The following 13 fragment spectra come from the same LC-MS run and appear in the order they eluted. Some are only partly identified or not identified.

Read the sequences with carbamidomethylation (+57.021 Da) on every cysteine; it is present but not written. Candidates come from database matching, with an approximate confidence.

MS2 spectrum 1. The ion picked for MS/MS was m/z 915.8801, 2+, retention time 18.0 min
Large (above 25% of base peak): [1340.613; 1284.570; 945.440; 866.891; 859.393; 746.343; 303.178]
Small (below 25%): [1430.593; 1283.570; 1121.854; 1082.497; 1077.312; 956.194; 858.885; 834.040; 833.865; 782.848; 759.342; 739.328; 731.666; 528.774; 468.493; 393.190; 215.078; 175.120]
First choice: S(ph)VSHGSNHAQNAEEQR
Certainty: moderate, 80%
Competing matches: SVS(ph)HGSNHAQNAEEQR, very low, 15%
The fragments leave the site open.
Neutral mass: 1829.746 Da
Peak identities (best match): 175.120: y1; 303.178: y2; 746.343: y6; 945.440: y8; 1082.497: y9; 1283.570: y11; 1340.613: y12; 739.328: y13^2; 782.848: y14^2; 393.190: b4-H3PO4; 859.393: b9-H3PO4; 1430.593: b14-H3PO4; 866.891: precursor-H3PO4^2

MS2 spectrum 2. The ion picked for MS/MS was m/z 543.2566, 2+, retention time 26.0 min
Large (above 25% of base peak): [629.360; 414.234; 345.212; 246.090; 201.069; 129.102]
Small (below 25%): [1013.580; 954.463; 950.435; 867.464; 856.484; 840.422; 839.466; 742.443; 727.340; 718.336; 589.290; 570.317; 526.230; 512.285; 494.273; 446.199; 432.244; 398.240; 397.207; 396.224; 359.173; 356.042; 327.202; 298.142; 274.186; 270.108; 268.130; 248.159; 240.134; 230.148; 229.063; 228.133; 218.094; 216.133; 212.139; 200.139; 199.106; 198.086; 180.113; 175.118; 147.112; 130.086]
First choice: MNLSKS(ph)PTK
Certainty: high, 85%
Competing matches: MNLS(ph)KSPTK, very low, 15%
The fragments leave the site open.
Theoretical neutral mass: 1084.4988 Da
Neutral mass: 1084.499 Da
Order not fixed by the main ion series: S4-S6
Peak identities (best match): 147.112: y1; 248.159: y2; 345.212: y3; 727.340: y6; 840.422: y7; 954.463: y8; 246.090: b2; 359.173: b3; 129.102: y1-H2O; 130.086: y1-NH3; 230.148: y2-H2O; 327.202: y3-H2O; 414.234: y4-H3PO4; 629.360: y6-H3PO4; 742.443: y7-H3PO4; 856.484: y8-H3PO4; 229.063: b2-NH3; 218.094: a2; 494.273: precursor-H3PO4^2; 199.106: PT internal; 200.139: NL-CO internal; 216.133: SK internal; 228.133: NL internal

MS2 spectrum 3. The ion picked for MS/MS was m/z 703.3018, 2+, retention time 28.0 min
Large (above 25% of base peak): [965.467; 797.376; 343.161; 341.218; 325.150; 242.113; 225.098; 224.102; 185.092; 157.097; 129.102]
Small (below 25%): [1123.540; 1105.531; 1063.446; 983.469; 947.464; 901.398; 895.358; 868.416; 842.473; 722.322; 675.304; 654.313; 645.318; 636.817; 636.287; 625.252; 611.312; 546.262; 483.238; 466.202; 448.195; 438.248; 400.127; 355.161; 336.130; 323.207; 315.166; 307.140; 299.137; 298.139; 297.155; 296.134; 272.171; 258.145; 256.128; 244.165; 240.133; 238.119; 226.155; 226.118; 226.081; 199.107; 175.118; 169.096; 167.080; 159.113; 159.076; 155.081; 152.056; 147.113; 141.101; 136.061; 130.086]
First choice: SPGTPAGEGSGS(ph)PPK
Certainty: moderate, 80%
Competing matches: SPGTPAGEGS(ph)GSPPK, very low, 20%
The fragments leave the site open.
Neutral mass: 1404.589 Da
Peak identities (best match): 147.113: y1; 244.165: y2; 341.218: y3; 895.358: y9; 1063.446: y11; 185.092: b2; 242.113: b3; 343.161: b4; 129.102: y1-H2O; 130.086: y1-NH3; 226.155: y2-H2O; 323.207: y3-H2O; 611.312: y7-H3PO4; 797.376: y9-H3PO4; 868.416: y10-H3PO4; 965.467: y11-H3PO4; 483.238: y11-H3PO4^2; 1123.540: y13-H3PO4; 167.080: b2-H2O; 224.102: b3-H2O; 325.150: b4-H2O; 157.097: a2; 315.166: a4; 654.313: precursor-H3PO4^2; 141.101: PA-CO internal; 155.081: PG internal; 159.076: GT internal; 169.096: PA internal; 199.107: TP internal; 226.118: PAG internal; 238.119: PGT-H2O internal; 256.128: PGT internal; 355.161: PAGE internal

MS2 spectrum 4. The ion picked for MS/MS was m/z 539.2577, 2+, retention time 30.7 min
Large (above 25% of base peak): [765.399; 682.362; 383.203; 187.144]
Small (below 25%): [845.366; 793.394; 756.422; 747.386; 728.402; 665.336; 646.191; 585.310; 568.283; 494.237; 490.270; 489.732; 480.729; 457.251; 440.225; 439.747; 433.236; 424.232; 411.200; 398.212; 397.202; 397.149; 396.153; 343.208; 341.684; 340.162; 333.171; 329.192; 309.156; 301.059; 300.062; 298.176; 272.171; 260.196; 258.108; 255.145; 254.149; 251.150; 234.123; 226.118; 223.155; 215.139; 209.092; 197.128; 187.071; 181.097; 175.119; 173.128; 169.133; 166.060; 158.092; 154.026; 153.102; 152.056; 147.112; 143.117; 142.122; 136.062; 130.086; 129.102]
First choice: TIT(ph)PQNAPR
Certainty: very high, 99%
Theoretical neutral mass: 1076.5016 Da
Neutral mass: 1076.501 Da
Order not fixed by the main ion series: T1-I2
Peak identities: 175.119: y1; 272.171: y2; 343.208: y3; 457.251: y4; 585.310: y5; 682.362: y6; 341.684: y6^2; 215.139: b2; 396.153: b3; 158.092: y1-NH3; 255.145: y2-NH3; 440.225: y4-NH3; 568.283: y5-NH3; 665.336: y6-NH3; 333.171: y6-NH3^2; 765.399: y7-H3PO4; 845.366: y7-H2O; 383.203: y7-H3PO4^2; 439.747: y8-H3PO4^2; 197.128: b2-H2O; 298.176: b3-H3PO4; 187.144: a2; 490.270: precursor-H3PO4^2; 226.118: PQ internal; 340.162: PQN internal; 411.200: PQNA internal

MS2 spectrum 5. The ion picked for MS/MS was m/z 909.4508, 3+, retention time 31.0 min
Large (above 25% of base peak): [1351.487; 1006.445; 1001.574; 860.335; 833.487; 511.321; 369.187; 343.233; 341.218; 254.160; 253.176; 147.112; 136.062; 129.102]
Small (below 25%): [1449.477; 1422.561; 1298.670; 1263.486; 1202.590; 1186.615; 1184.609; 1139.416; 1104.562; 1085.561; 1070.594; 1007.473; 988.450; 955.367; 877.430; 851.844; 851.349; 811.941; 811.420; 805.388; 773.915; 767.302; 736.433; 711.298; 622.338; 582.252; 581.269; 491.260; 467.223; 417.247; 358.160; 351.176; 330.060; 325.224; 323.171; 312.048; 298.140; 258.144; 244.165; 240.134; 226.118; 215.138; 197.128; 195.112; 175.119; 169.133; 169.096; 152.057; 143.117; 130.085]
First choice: KETTSGTTAEPVKNNS(ph)PAPPQPAPVK
Certainty: high, 90%
Theoretical neutral mass: 2725.3324 Da
Neutral mass: 2725.331 Da
Order not fixed by the main ion series: K1-E2, T3-A9, E10-V12, K13-S16, P17-A18, P20-Q21, P22-A23, P24-V25
Peak identities: 147.112: y1; 343.233: y3; 511.321: y5; 736.433: y7; 833.487: y8; 417.247: y8^2; 1001.574: y10; 258.144: b2; 877.430: b9; 1202.590: b12; 129.102: y1-H2O; 130.085: y1-NH3; 325.224: y3-H2O; 1070.594: y11-H3PO4; 1298.670: y13-H3PO4; 240.134: b2-H2O; 988.450: b10-H2O; 298.140: AEP internal; 323.171: PPQ internal; 491.260: PAPPQ internal

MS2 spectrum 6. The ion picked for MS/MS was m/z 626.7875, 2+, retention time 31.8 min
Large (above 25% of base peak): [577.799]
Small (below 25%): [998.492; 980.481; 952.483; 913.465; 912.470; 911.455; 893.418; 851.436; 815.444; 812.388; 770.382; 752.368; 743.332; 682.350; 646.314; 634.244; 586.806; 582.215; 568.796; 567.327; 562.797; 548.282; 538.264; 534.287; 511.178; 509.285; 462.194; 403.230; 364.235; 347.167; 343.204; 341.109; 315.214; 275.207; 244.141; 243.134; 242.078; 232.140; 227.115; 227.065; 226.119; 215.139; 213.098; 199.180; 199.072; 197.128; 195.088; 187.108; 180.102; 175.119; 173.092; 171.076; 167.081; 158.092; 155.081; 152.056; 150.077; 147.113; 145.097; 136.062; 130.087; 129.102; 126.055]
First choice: SRVPS(ph)AGDVER
Certainty: very high, 99%
Theoretical neutral mass: 1251.5609 Da
Neutral mass: 1251.560 Da
Order not fixed by the main ion series: S1-R2, V3-S5, A6-D8, V9-E10
Peak identities: 175.119: y1; 403.230: y3; 646.314: y6; 244.141: b2; 158.092: y1-NH3; 812.388: y8-H3PO4; 911.455: y9-H3PO4; 534.287: y10-H3PO4^2; 227.115: b2-NH3; 509.285: b5-H3PO4; 752.368: b8-H3PO4; 851.436: b9-H3PO4; 980.481: b10-H3PO4; 315.214: a3; 577.799: precursor-H3PO4^2; 197.128: VP internal

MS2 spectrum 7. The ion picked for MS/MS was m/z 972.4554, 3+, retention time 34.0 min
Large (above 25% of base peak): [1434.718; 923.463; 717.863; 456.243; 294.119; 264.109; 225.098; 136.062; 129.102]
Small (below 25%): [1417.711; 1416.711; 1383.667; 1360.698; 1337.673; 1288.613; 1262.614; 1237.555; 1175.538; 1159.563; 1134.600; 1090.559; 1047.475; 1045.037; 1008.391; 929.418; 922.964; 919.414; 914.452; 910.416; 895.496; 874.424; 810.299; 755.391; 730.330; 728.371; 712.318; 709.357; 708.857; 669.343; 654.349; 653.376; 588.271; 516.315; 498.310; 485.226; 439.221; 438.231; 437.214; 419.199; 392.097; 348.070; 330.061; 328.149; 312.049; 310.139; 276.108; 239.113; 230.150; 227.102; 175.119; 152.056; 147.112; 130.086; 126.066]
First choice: SHS(ph)PTHTPTPETKPPTEDELHQQIK
Certainty: high, 85%
Competing matches: another sequence or form, very low, 15%
Theoretical neutral mass: 2914.3498 Da
Neutral mass: 2914.344 Da
Order not fixed by the main ion series: S1-H2, P4-K13, P15-D18, E19-L20, Q22-I24
Peak identities: 147.112: y1; 516.315: y4; 653.376: y5; 895.496: y7; 1337.673: y11; 669.343: y11^2; 1434.718: y12; 717.863: y12^2; 225.098: b2; 392.097: b3; 129.102: y1-H2O; 130.086: y1-NH3; 1416.711: y12-H2O; 1417.711: y12-NH3; 708.857: y12-H2O^2; 709.357: y12-NH3^2; 294.119: b3-H3PO4; 730.330: b7-H3PO4; 810.299: b7-H2O; 1008.391: b9-H2O; 1383.667: b13-H3PO4; 227.102: PE internal; 230.150: TK internal; 239.113: TH internal; 310.139: TPE-H2O internal; 328.149: TPE internal; 437.214: PTHT internal; 456.243: PETK internal; 654.349: PTPETK internal

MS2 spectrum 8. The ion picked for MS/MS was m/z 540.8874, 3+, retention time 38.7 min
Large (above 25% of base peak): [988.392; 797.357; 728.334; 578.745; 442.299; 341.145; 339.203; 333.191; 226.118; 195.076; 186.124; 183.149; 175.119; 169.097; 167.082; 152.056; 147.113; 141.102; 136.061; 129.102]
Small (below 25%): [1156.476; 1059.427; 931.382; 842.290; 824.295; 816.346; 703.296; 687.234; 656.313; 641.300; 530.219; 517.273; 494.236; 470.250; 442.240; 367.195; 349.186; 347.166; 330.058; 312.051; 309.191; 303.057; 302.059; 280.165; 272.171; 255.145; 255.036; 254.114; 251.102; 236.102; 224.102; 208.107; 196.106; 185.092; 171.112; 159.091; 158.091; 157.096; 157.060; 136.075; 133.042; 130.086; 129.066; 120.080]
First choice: SS(ph)PIPAGDCGEHWK
Certainty: moderate, 80%
Competing matches: S(ph)SPIPAGDCGEHWK, very low, 15%
The fragments leave the site open.
Neutral mass: 1619.640 Da
Peak identities (best match): 147.113: y1; 333.191: y2; 470.250: y3; 656.313: y5; 816.346: y6; 931.382: y7; 988.392: y8; 1059.427: y9; 530.219: y9^2; 1156.476: y10; 578.745: y10^2; 255.036: b2; 129.102: y1-H2O; 130.086: y1-NH3; 157.060: b2-H3PO4; 254.114: b3-H3PO4; 367.195: b4-H3PO4; 226.118: PAG internal; 339.203: IPAG internal; 341.145: PAGD internal; 133.042: imm C(cam); 159.091: imm W

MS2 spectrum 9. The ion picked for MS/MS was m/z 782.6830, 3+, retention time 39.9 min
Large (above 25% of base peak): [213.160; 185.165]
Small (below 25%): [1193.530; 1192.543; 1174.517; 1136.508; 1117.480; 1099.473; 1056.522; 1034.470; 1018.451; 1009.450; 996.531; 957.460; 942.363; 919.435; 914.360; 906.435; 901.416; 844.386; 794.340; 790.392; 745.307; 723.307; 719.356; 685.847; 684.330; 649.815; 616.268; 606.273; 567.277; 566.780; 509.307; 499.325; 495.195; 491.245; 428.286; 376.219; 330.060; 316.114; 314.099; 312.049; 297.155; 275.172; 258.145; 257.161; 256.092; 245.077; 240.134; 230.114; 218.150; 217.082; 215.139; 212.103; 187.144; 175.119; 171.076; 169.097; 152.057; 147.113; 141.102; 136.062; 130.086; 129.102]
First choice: VITSDRSS(ph)EVGTDEALDDTQK
Certainty: very low, 35%
Competing matches: VITS(ph)DRSSEVGTDEALDDTQK, very low, 25%; VITSDRS(ph)SEVGTDEALDDTQK, very low, 25%; VIT(ph)SDRSSEVGTDEALDDTQK, very low, 10%
The fragments leave the site open.
Neutral mass: 2345.027 Da
Peak identities (best match): 147.113: y1; 275.172: y2; 376.219: y3; 491.245: y4; 606.273: y5; 719.356: y6; 790.392: y7; 919.435: y8; 1034.470: y9; 1192.543: y11; 213.160: b2; 129.102: y1-H2O; 130.086: y1-NH3; 257.161: y2-H2O; 258.145: y2-NH3; 901.416: y8-H2O; 1174.517: y11-H2O; 1018.451: y19-H3PO4^2; 957.460: b9-H3PO4; 1056.522: b10-H3PO4; 1136.508: b10-H2O; 1193.530: b11-H2O; 185.165: a2; 187.144: IT-CO internal; 212.103: TQ-H2O internal; 215.139: IT internal; 217.082: TD internal; 230.114: TQ internal; 245.077: DE internal; 316.114: DEA internal

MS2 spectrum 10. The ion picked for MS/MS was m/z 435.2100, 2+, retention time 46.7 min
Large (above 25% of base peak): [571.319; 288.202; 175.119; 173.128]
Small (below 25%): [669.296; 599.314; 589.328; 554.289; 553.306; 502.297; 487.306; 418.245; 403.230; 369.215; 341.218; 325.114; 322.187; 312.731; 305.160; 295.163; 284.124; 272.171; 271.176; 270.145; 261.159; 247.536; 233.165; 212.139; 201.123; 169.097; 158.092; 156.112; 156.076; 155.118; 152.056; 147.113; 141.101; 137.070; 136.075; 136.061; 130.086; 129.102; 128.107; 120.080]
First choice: SIS(ph)VDIR
Certainty: very high, 99%
Theoretical neutral mass: 868.4055 Da
Neutral mass: 868.405 Da
Order not fixed by the main ion series: S1-I2
Peak identities: 175.119: y1; 288.202: y2; 403.230: y3; 502.297: y4; 669.296: y5; 201.123: b2; 158.092: y1-NH3; 271.176: y2-NH3; 571.319: y5-H3PO4; 270.145: b3-H3PO4; 369.215: b4-H3PO4; 173.128: a2

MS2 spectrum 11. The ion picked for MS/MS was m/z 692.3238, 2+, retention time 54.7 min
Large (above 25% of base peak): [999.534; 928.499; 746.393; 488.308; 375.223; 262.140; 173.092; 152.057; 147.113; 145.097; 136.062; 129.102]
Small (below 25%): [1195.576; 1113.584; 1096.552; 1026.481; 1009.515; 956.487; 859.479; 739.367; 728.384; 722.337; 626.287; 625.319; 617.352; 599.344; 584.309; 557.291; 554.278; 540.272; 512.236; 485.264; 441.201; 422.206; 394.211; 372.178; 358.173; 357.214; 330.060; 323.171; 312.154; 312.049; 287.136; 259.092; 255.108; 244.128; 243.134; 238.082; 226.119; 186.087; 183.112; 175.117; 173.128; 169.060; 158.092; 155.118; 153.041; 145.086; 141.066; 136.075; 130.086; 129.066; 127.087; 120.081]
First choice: TANAS(ph)LEEIIDK
Certainty: very high, 99%
Theoretical neutral mass: 1382.6330 Da
Neutral mass: 1382.633 Da
Order not fixed by the main ion series: T1-A2
Peak identities: 147.113: y1; 262.140: y2; 375.223: y3; 488.308: y4; 617.352: y5; 746.393: y6; 859.479: y7; 1026.481: y8; 173.092: b2; 287.136: b3; 358.173: b4; 129.102: y1-H2O; 130.086: y1-NH3; 244.128: y2-H2O; 357.214: y3-H2O; 599.344: y5-H2O; 728.384: y6-H2O; 928.499: y8-H3PO4; 999.534: y9-H3PO4; 1113.584: y10-H3PO4; 557.291: y10-H3PO4^2; 145.097: a2; 158.092: AN-CO internal; 186.087: AN internal; 243.134: LE internal; 259.092: EE internal; 372.178: LEE internal; 485.264: LEEI internal

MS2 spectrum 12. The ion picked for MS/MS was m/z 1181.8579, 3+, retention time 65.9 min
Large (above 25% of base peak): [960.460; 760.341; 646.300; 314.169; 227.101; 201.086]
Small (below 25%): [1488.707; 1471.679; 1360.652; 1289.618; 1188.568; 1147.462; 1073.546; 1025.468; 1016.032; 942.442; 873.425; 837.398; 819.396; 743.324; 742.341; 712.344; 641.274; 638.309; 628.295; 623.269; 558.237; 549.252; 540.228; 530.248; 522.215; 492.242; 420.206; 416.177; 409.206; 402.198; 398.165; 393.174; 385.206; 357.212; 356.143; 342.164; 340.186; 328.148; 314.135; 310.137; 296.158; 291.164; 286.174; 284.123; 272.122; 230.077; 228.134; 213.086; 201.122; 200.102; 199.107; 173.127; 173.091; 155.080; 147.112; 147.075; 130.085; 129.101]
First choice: AELAPETTET(ph)PVET(ph)PETVQATDLSLNPEEGSK
Certainty: moderate, 70%
Competing matches: AELAPETT(ph)ETPVET(ph)PETVQATDLSLNPEEGSK, very low, 10%; AELAPETTETPVET(ph)PET(ph)VQATDLSLNPEEGSK, very low, 10%; AELAPETTET(ph)PVETPET(ph)VQATDLSLNPEEGSK, very low, 10%
The fragments leave the site open.
Neutral mass: 3542.552 Da
Peak identities (best match): 147.112: y1; 291.164: y3; 420.206: y4; 549.252: y5; 646.300: y6; 760.341: y7; 873.425: y8; 960.460: y9; 1073.546: y10; 1188.568: y11; 1289.618: y12; 1360.652: y13; 1488.707: y14; 201.086: b2; 314.169: b3; 385.206: b4; 712.344: b7; 942.442: b9; 129.101: y1-H2O; 130.085: y1-NH3; 402.198: y4-H2O; 628.295: y6-H2O; 743.324: y7-NH3; 1471.679: y14-NH3; 296.158: b3-H2O; 1025.468: b10-H3PO4; 173.091: a2; 286.174: a3; 357.212: a4; 173.127: TV-CO internal; 199.107: PE-CO internal; 200.102: QA internal; 201.122: TV internal; 227.101: PE internal; 228.134: VQ internal; 310.137: PET-H2O internal; 328.148: PET internal; 356.143: PEE internal; 416.177: QATD internal; 558.237: PETTE internal

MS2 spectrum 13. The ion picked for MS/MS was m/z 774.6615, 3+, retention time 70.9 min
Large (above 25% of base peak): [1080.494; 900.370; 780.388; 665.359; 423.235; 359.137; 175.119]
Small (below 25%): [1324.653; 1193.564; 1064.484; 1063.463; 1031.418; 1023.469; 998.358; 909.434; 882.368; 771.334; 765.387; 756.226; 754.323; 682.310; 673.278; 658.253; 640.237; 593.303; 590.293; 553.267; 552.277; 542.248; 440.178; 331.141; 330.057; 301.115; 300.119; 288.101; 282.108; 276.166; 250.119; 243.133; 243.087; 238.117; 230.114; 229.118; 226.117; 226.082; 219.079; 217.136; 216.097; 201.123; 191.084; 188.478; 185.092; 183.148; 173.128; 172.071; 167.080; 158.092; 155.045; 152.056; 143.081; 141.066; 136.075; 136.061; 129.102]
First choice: SMS(ph)APSDLEMIGNEDLEFTR
Certainty: moderate, 70%
Competing matches: SMSAPS(ph)DLEMIGNEDLEFTR, very low, 25%
The fragments leave the site open.
Neutral mass: 2320.963 Da
Peak identities (best match): 175.119: y1; 276.166: y2; 423.235: y3; 552.277: y4; 665.359: y5; 780.388: y6; 909.434: y7; 1023.469: y8; 1080.494: y9; 219.079: b2; 756.226: b7; 998.358: b9; 158.092: y1-NH3; 1063.463: y9-NH3; 288.101: b3-H3PO4; 359.137: b4-H3PO4; 658.253: b7-H3PO4; 771.334: b8-H3PO4; 900.370: b9-H3PO4; 1031.418: b10-H3PO4; 191.084: a2; 167.080: PS-H2O internal; 172.071: GN internal; 185.092: PS internal; 201.123: DL-CO internal; 229.118: DL internal; 243.133: LE internal; 282.108: PSD-H2O internal; 300.119: PSD internal; 301.115: GNE internal; 542.248: PSDLE internal

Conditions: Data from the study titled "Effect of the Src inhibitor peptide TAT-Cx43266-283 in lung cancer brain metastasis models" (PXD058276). In terms of species, the sample is from Mus musculus. Sample conditions: extract: phosphopeptides (titanium dioxide enrichment). Proteins were subjected to digestion with trypsin. Which instrument? Q Exactive.